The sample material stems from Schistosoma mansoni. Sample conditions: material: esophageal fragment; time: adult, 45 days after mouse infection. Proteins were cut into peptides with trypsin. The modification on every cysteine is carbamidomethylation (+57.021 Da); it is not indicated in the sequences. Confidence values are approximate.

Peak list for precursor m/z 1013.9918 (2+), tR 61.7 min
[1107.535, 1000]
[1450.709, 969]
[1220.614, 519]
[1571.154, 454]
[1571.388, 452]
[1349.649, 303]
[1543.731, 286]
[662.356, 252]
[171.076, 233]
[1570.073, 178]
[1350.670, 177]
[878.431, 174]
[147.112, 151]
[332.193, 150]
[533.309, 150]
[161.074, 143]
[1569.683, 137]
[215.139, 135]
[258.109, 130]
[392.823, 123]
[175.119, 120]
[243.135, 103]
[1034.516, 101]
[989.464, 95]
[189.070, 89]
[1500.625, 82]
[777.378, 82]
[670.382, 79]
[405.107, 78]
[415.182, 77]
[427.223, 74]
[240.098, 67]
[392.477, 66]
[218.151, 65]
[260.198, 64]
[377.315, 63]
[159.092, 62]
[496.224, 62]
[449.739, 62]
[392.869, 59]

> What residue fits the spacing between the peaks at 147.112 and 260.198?
Observed difference: 113.086. Matching residue: leucine or isoleucine (L/I). Residue mass: 113.084.

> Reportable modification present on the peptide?
Nope.

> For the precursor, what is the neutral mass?
Mass (neutral) 2025.969 Da, computed as (m/z − 1.00728) × 2.

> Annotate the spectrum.
147.112  y(1)
260.198  y(2)
533.309  y(4)
662.356  y(5)
777.378  y(6)
878.431  y(7)
1107.535  y(9)
1220.614  y(10)
1349.649  y(11)
1450.709  y(12)
189.070  b(2)
989.464  y(8)-17
161.074  a(2)
215.139  LT internal
243.135  EI internal
405.107  DEC internal

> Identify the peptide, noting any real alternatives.
1. GMSTSLTEITQTDECLLK, probability 99%

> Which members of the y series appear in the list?
y1, y2, y4, y5, y6, y7, y9, y10, y11 and y12.

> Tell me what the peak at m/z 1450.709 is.
At m/z 1450.709: y(12), corresponding to the last 12 residues (TEITQTDECLLK), charge 1+.

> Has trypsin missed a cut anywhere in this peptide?
There are none.

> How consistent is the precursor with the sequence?
Computed m/z 1013.9872, giving +4.5 ppm error.